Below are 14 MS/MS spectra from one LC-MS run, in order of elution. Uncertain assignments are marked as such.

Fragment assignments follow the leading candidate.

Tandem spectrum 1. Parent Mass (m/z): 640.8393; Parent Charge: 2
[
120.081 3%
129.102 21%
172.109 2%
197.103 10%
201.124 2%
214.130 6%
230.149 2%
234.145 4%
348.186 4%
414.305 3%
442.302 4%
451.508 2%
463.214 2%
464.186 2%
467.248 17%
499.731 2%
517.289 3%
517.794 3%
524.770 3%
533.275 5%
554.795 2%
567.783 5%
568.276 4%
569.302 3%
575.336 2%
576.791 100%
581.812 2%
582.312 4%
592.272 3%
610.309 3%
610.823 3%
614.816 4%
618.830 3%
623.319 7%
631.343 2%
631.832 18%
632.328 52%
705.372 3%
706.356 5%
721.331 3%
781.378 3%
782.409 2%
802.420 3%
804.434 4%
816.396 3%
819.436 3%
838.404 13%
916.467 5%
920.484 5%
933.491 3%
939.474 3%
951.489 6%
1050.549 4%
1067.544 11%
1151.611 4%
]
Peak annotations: [(234.145, "y2"), (348.186, "y3"), (463.214, "y4"), (706.356, "y6"), (819.436, "y7"), (920.484, "y8"), (1067.544, "y9"), (214.130, "b2"), (575.336, "b5"), (933.491, "b8"), (467.248, "b8^2"), (567.783, "b10^2"), (129.102, "y1-H2O"), (802.420, "y7-NH3"), (197.103, "b2-NH3"), (916.467, "b8-NH3"), (631.832, "prec-H2O^2"), (632.328, "prec-NH3^2"), (120.081, "imm(F)")]
ID: GRFTISRDNSK
How sure: high
Bonds covered: 8 of 10

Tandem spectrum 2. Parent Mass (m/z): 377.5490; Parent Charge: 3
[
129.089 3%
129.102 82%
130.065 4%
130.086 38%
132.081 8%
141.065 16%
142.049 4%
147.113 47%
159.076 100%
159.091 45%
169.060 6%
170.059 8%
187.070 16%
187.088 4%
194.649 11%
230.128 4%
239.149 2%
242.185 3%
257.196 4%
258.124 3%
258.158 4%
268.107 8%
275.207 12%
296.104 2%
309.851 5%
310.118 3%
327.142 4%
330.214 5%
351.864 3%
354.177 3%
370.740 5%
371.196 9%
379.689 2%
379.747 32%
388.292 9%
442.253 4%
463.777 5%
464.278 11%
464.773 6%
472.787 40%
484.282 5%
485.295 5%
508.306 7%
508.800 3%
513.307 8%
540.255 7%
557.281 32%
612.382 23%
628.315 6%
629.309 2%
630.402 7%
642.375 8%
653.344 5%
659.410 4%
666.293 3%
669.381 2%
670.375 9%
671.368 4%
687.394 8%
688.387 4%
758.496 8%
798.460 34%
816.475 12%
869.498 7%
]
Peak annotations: [(147.113, "y1"), (275.207, "y2"), (388.292, "y3"), (194.649, "y3^2"), (330.214, "y5^2"), (379.747, "y6^2"), (472.787, "y7^2"), (508.306, "y8^2"), (187.070, "b2"), (628.315, "b5"), (129.102, "y1-H2O"), (130.086, "y1-NH3"), (257.196, "y2-H2O"), (370.740, "y6-H2O^2"), (463.777, "y7-H2O^2"), (464.278, "y7-NH3^2"), (169.060, "b2-H2O"), (159.076, "a2"), (230.128, "AW-CO internal"), (242.185, "IK internal"), (258.124, "AW internal"), (442.253, "WVR internal"), (557.281, "WVRD internal"), (159.091, "imm(W)")]
ID: DAWVRDIKK
How sure: high
Bonds covered: 8 of 8
Organism: Homo sapiens

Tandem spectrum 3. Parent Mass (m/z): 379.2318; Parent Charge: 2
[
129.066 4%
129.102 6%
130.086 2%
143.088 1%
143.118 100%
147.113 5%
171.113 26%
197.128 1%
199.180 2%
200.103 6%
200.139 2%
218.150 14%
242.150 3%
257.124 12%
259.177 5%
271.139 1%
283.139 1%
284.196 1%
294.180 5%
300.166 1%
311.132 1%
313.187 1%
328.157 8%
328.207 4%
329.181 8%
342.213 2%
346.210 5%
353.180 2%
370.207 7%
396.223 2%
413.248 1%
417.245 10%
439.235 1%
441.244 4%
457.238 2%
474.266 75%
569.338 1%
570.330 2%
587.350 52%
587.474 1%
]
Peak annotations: [(147.113, "y1"), (218.150, "y2"), (346.210, "y3"), (417.245, "y4"), (474.266, "y5"), (587.350, "y6"), (294.180, "y6^2"), (171.113, "b2"), (284.196, "b3"), (129.102, "y1-H2O"), (130.086, "y1-NH3"), (200.139, "y2-H2O"), (329.181, "y3-NH3"), (457.238, "y5-NH3"), (143.118, "a2"), (129.066, "GA internal"), (200.103, "AQ internal"), (242.150, "LGA internal"), (257.124, "GAQ internal"), (271.139, "AQA internal"), (370.207, "LGAQ internal")]
ID: GLLGAQAK
How sure: high
Bonds covered: 6 of 7
Organism: Homo sapiens

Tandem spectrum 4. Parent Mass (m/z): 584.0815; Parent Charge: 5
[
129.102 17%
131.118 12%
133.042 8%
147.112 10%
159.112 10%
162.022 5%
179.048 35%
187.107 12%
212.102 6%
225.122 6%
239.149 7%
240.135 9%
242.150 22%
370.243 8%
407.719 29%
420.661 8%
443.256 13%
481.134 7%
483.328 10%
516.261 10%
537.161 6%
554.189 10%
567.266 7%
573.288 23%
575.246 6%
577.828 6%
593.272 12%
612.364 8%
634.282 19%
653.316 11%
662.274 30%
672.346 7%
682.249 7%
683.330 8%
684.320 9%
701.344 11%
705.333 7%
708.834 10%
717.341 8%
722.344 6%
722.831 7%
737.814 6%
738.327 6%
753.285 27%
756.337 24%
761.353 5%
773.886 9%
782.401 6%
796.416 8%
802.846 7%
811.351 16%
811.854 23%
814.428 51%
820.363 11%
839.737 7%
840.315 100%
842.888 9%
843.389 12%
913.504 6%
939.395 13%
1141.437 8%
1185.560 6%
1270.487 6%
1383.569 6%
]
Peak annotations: [(147.112, "y1"), (1185.560, "y10"), (593.272, "y10^2"), (737.814, "y13^2"), (842.888, "y15^2"), (187.107, "b2"), (567.266, "b10^2"), (129.102, "y1-H2O"), (159.112, "a2"), (133.042, "imm(C(cam))"), (843.389, "y15^2 iso1")]
ID: VSSQC[Carbamidomethyl]ADTRKVPLDSSPATC[Carbamidomethyl]HNNIMK
How sure: low

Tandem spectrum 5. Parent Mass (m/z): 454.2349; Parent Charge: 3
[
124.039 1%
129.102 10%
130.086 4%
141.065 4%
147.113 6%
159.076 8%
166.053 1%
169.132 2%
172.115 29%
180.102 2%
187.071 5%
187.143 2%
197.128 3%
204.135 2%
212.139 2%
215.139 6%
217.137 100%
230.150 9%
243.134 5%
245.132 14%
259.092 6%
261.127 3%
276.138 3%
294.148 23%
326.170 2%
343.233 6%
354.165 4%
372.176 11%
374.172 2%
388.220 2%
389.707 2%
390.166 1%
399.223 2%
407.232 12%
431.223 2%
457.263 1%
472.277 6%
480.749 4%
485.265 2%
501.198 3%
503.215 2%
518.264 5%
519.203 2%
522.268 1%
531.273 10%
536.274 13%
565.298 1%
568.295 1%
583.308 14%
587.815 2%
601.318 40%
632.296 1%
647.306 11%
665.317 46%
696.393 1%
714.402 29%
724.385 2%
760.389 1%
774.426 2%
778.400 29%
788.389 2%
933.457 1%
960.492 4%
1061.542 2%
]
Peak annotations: [(147.113, "y1"), (204.135, "y2"), (388.220, "y4"), (774.426, "y7"), (960.492, "y9"), (480.749, "y9^2"), (1061.542, "y10"), (531.273, "y10^2"), (587.815, "y11^2"), (187.071, "b2"), (129.102, "y1-H2O"), (130.086, "y1-NH3"), (522.268, "y10-H2O^2"), (159.076, "a2")]
ID: GEITGEVRMPSGK
How sure: low
Not ruled out: GELTGEVRMPSGK [low]
Another precursor seems to contribute: MLEEIM[Oxidation]K [z=2] - b2 245.132, y2 294.148, b3 374.172, y3 407.232, b4 503.215, y4 536.274, y5 665.317, y6 778.400

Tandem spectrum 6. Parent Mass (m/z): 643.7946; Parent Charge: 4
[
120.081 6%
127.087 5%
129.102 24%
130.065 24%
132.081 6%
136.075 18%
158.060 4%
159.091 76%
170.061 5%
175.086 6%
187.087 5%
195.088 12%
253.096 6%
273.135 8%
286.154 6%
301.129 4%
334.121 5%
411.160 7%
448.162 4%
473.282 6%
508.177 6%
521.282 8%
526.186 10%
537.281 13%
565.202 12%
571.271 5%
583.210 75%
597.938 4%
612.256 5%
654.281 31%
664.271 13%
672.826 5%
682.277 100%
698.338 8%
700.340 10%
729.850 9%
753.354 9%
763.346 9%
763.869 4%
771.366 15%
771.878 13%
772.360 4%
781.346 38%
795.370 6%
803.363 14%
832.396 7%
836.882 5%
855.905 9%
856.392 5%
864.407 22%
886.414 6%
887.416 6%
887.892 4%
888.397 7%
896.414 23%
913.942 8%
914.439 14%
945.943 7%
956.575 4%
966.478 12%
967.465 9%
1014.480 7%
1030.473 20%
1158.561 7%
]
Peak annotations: [(537.281, "y4"), (700.340, "y5"), (886.414, "y6"), (1030.473, "y8"), (1158.561, "y9"), (672.826, "y10^2"), (729.850, "y11^2"), (803.363, "y12^2"), (896.414, "y13^2"), (597.938, "y13^3"), (945.943, "y14^2"), (195.088, "b2"), (411.160, "b4"), (526.186, "b5"), (583.210, "b6"), (682.277, "b7"), (781.346, "b8"), (129.102, "y1-H2O"), (473.282, "y4-CH4SO"), (966.478, "y8-CH4SO"), (571.271, "y9-NH3^2"), (771.366, "y12-CH4SO^2"), (864.407, "y13-CH4SO^2"), (887.892, "y13-NH3^2"), (913.942, "y14-CH4SO^2"), (508.177, "b5-H2O"), (565.202, "b6-H2O"), (664.271, "b7-H2O"), (763.346, "b8-H2O"), (654.281, "a7"), (753.354, "a8"), (273.135, "NW-CO internal"), (286.154, "VW internal"), (301.129, "NW internal"), (334.121, "WM[Oxidation] internal"), (448.162, "WM[Oxidation]N internal"), (136.075, "imm(Y)"), (159.091, "imm(W)"), (887.416, "y6 iso1"), (888.397, "y13-NH3^2 iso1"), (914.439, "y14-CH4SO^2 iso1")]
ID: HGTDDGVVWM[Oxidation]NWKGSWYSM[Oxidation]RK
How sure: high
Bonds covered: 14 of 20
Organism: Homo sapiens

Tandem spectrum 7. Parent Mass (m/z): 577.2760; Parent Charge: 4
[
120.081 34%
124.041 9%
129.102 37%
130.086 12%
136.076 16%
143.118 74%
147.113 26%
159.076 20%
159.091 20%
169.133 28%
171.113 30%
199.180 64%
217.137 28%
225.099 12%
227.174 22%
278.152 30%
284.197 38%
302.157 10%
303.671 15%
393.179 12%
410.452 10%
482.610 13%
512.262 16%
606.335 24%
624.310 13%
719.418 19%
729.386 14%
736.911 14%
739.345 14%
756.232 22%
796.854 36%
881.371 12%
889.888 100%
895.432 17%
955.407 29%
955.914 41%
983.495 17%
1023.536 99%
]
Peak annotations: [(147.113, "y1"), (1023.536, "y8"), (512.262, "y8^2"), (624.310, "y10^2"), (739.345, "y12^2"), (796.854, "y13^2"), (889.888, "y15^2"), (955.407, "y16^2"), (171.113, "b2"), (284.197, "b3"), (129.102, "y1-H2O"), (130.086, "y1-NH3"), (881.371, "y15-NH3^2"), (143.118, "a2"), (199.180, "II-CO internal"), (225.099, "SH internal"), (227.174, "II internal"), (136.076, "imm(Y)"), (955.914, "y16^2 iso1")]
ID: GIIIMGEDDDSHPSEMRLYK
How sure: fairly high
Bonds covered: 9 of 19
Organism: Homo sapiens

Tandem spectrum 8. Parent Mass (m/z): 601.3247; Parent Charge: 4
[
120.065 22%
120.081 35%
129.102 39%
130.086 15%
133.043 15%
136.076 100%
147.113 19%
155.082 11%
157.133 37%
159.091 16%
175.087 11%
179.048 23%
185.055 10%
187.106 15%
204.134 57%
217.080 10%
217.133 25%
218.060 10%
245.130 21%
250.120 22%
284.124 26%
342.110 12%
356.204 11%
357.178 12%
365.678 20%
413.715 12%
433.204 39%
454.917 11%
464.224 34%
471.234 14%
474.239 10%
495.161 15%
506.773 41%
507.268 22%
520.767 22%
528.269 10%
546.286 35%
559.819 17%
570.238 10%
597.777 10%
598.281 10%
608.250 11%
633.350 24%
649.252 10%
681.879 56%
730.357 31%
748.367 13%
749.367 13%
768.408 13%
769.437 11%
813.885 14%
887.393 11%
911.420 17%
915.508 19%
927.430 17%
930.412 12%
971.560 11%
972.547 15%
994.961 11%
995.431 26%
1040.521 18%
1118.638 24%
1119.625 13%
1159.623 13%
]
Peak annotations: [(147.113, "y1"), (204.134, "y2"), (971.560, "y9"), (1118.638, "y10"), (559.819, "y10^2"), (633.350, "y11^2"), (681.879, "y12^2"), (454.917, "y12^3"), (768.408, "y20^3"), (927.430, "b8"), (464.224, "b8^2"), (1040.521, "b9"), (520.767, "b9^2"), (129.102, "y1-H2O"), (130.086, "y1-NH3"), (284.124, "b3-H2O"), (187.106, "a2"), (528.269, "SHFR internal"), (120.081, "imm(F)")]
ID: VDSHFRQGIPFFGQVRLVDGK
How sure: fairly high
Bonds covered: 8 of 20
Organism: Homo sapiens

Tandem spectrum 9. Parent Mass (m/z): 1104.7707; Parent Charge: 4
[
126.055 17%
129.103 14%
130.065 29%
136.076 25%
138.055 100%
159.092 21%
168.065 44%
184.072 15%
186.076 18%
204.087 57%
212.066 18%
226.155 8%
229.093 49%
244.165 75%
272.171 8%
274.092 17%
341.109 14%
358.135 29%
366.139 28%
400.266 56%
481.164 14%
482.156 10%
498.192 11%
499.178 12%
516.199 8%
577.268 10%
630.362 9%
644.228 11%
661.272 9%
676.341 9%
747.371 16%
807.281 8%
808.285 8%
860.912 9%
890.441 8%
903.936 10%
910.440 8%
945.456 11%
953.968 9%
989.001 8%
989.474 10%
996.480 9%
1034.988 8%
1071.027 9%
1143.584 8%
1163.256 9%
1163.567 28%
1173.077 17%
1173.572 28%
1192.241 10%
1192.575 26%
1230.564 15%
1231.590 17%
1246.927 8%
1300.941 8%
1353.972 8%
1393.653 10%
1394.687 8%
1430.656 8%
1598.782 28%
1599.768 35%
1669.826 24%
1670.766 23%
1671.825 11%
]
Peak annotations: [(244.165, "y2"), (630.362, "y5"), (1598.782, "y13"), (1669.826, "y14"), (1173.077, "y21^2"), (1163.256, "y31^3"), (1192.241, "y32^3"), (1300.941, "y34^3"), (229.093, "b2"), (358.135, "b3"), (516.199, "b5"), (129.103, "y1-H2O"), (226.155, "y2-H2O"), (212.066, "b2-NH3"), (341.109, "b3-NH3"), (498.192, "b5-H2O"), (499.178, "b5-NH3"), (136.076, "imm(Y)"), (159.092, "imm(W)"), (1173.572, "y21^2 iso1"), (1192.575, "y32^3 iso1")]
ID: NNEGTYYSPNYNPQSRSVPPSASHVAPTETFTYEWTVPK
How sure: fairly high
Bonds covered: 10 of 38
Organism: Homo sapiens

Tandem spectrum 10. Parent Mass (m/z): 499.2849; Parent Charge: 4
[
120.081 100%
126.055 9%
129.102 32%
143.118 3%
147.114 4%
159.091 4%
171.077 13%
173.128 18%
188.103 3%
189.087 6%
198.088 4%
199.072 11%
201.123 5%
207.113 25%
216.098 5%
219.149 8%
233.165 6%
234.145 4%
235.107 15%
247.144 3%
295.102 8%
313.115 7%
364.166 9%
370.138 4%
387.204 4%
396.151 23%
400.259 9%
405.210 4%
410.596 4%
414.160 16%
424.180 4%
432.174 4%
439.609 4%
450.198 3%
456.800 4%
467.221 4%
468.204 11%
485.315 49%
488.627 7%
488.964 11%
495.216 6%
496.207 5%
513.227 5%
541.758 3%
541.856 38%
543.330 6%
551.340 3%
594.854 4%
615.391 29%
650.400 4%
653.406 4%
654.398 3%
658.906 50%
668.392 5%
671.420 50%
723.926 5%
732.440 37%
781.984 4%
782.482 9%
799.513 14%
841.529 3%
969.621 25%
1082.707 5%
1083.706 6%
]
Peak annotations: [(147.114, "y1"), (234.145, "y2"), (671.420, "y6"), (799.513, "y7"), (400.259, "y7^2"), (456.800, "y8^2"), (969.621, "y9"), (485.315, "y9^2"), (1082.707, "y10"), (541.856, "y10^2"), (615.391, "y11^2"), (410.596, "y11^3"), (658.906, "y12^2"), (439.609, "y12^3"), (732.440, "y13^2"), (488.627, "y13^3"), (781.984, "y14^2"), (432.174, "b4"), (129.102, "y1-H2O"), (201.123, "y4-NH3^2"), (653.406, "y6-H2O"), (654.398, "y6-NH3"), (782.482, "y7-NH3"), (650.400, "y12-NH3^2"), (723.926, "y13-NH3^2"), (199.072, "b2-H2O"), (313.115, "b3-H2O"), (414.160, "b4-H2O"), (513.227, "b5-H2O"), (189.087, "a2"), (188.103, "NT-CO internal"), (198.088, "NT-H2O internal"), (207.113, "FS-CO internal"), (216.098, "NT internal"), (219.149, "VF-CO internal"), (235.107, "FS internal"), (247.144, "VF internal"), (405.210, "SFLG internal"), (120.081, "imm(F)"), (488.964, "y13^3 iso1"), (1083.706, "y10 iso1")]
ID: ESNTVFSFLGLKPRLASK
How sure: high
Bonds covered: 11 of 17
Organism: Homo sapiens

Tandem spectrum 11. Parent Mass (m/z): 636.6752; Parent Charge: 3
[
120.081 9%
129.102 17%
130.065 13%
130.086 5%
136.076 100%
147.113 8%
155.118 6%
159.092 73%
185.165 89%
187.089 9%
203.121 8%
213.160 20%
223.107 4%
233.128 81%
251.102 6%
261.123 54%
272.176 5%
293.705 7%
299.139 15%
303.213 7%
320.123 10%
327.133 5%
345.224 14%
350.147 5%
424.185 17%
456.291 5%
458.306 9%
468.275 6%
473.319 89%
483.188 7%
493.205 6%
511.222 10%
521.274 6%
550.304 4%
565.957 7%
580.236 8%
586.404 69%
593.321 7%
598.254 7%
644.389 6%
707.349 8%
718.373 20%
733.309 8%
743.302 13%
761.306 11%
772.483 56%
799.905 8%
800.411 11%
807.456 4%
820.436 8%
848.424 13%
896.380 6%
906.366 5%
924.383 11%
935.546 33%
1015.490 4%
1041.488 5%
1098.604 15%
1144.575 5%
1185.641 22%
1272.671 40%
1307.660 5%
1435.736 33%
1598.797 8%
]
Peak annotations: [(147.113, "y1"), (303.213, "y2"), (473.319, "y4"), (586.404, "y5"), (293.705, "y5^2"), (772.483, "y6"), (935.546, "y7"), (468.275, "y7^2"), (1098.604, "y8"), (1185.641, "y9"), (593.321, "y9^2"), (1272.671, "y10"), (1435.736, "y11"), (718.373, "y11^2"), (1598.797, "y12"), (799.905, "y12^2"), (848.424, "y13^2"), (565.957, "y13^3"), (213.160, "b2"), (129.102, "y1-H2O"), (130.086, "y1-NH3"), (456.291, "y4-NH3"), (185.165, "a2"), (223.107, "YS-CO internal"), (233.128, "PY-CO internal"), (251.102, "YS internal"), (261.123, "PY internal"), (299.139, "YY-CO internal"), (327.133, "YY internal"), (350.147, "YW internal"), (424.185, "PYY internal"), (511.222, "PYYS internal"), (598.254, "PYYSS internal"), (136.076, "imm(Y)"), (159.092, "imm(W)"), (800.411, "y12^2 iso1")]
ID: VLPYYSSYYWIGIRK
How sure: high
Bonds covered: 12 of 14
Organism: Homo sapiens

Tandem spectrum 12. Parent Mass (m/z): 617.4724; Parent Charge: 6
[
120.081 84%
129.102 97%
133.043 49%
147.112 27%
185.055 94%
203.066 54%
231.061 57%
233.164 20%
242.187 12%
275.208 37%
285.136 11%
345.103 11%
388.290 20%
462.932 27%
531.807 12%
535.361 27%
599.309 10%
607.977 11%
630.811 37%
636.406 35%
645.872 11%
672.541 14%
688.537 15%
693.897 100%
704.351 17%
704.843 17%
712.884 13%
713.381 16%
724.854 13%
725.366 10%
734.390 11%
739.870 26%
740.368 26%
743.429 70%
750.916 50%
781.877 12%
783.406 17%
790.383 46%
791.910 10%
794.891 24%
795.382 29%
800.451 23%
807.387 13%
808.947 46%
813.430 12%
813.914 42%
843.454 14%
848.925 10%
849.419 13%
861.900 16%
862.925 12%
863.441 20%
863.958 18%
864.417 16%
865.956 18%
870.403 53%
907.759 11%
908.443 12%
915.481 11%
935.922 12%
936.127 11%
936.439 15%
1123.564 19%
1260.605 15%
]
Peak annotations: [(147.112, "y1"), (275.208, "y2"), (388.290, "y3"), (535.361, "y4"), (636.406, "y5"), (1123.564, "y9"), (1260.605, "y10"), (630.811, "y10^2"), (704.351, "y11^2"), (739.870, "y12^2"), (790.383, "y13^2"), (870.403, "y14^2"), (935.922, "y15^2"), (231.061, "b2"), (345.103, "b3"), (865.956, "b15^2"), (915.481, "b16^2"), (129.102, "y1-H2O"), (781.877, "y13-NH3^2"), (861.900, "y14-NH3^2"), (203.066, "a2"), (120.081, "imm(F)"), (133.043, "imm(C(cam))"), (740.368, "y12^2 iso1")]
ID: DDNPNLPRLVRPEVDVMC[Carbamidomethyl]TAFHDNEETFLKK
How sure: high
Bonds covered: 15 of 30
Organism: Homo sapiens

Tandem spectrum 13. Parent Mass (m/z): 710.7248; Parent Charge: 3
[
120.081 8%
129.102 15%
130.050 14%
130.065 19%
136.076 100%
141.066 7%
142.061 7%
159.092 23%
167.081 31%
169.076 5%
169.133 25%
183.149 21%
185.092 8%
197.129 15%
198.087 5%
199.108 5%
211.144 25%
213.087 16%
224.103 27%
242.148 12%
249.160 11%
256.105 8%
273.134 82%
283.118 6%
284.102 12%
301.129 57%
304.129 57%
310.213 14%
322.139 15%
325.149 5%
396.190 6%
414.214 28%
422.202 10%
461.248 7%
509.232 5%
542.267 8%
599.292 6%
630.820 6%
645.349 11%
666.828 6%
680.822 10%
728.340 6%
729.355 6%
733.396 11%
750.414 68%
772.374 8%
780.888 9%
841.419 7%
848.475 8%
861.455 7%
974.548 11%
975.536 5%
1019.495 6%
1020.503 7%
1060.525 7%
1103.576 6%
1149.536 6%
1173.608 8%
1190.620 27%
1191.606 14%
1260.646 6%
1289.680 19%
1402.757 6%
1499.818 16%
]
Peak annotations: [(461.248, "y4"), (733.396, "y7"), (861.455, "y8"), (974.548, "y9"), (1103.576, "y10"), (1190.620, "y11"), (1289.680, "y12"), (645.349, "y12^2"), (1402.757, "y13"), (1499.818, "y14"), (750.414, "y14^2"), (848.475, "y16^2"), (322.139, "b3"), (129.102, "y1-H2O"), (141.066, "b2-H2O"), (304.129, "b3-H2O"), (310.213, "IPV internal"), (136.076, "imm(Y)"), (159.092, "imm(W)")]
ID: GTYIPVPIVSELQSGKWGAK
How sure: high
Bonds covered: 11 of 19
Organism: Homo sapiens

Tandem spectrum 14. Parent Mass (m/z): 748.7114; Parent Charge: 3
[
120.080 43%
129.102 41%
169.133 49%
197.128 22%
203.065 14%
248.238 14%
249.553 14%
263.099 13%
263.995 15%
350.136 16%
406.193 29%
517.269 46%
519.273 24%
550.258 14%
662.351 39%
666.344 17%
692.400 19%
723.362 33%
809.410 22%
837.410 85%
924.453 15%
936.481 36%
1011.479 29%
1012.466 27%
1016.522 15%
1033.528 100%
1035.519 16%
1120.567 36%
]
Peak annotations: [(406.193, "y4"), (519.273, "y5"), (666.344, "y6"), (723.362, "y7"), (837.410, "y8"), (936.481, "y9"), (1033.528, "y10"), (517.269, "y10^2"), (1120.567, "y11"), (662.351, "b6"), (809.410, "b7"), (924.453, "b8"), (1011.479, "b9"), (129.102, "y1-H2O"), (169.133, "PV-CO internal"), (197.128, "PV internal"), (203.065, "DS internal"), (350.136, "YDA internal"), (120.080, "imm(F)")]
ID: AKYDAIFDSLSPVNGFLSGDK
How sure: high
Bonds covered: 12 of 20
Organism: Homo sapiens

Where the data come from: The sample originates from Homo sapiens. Conditioned media (48 h supplement-free culture or L-PRF), 3 kDa ultrafiltration, BCA assay, 10 µg protein trypsin digested; 0.5 µg peptides on Ultimate 3000 nano-LC with Orbitrap Exploris 480, label-free quantitation. Experimental condition: material: L-PRF conditioned medium; extract: conditioned medium, 3 kDa ultrafiltration. Proteins were digested with trypsin. Peptide fragmentation: HCD.